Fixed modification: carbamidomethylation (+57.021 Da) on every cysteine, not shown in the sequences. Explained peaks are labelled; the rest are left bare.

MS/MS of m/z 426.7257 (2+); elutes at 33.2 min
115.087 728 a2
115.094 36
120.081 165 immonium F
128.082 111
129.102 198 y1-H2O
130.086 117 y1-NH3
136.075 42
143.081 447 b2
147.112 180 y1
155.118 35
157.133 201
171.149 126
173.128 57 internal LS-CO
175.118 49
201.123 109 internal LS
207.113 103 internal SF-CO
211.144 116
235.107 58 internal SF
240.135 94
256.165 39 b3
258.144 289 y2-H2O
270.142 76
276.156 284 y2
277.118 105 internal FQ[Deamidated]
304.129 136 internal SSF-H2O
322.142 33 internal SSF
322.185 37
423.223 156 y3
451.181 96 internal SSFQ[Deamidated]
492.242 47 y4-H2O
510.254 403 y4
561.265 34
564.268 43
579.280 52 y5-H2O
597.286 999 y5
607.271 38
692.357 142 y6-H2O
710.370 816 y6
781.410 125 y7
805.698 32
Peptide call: AALSSFQ[Deamidated]K
Certainty: 99%
Modified residues: deamidation on Q7; Molecular formula: C38H61N9O13; Share of listed intensity explained: 85%; Backbone bonds with an ion: 7 of 7; Stretches of unproven order: none

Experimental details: Organism: Homo sapiens. Peptides were generated by digestion with trypsin. MS2 fragmentation method: HCD.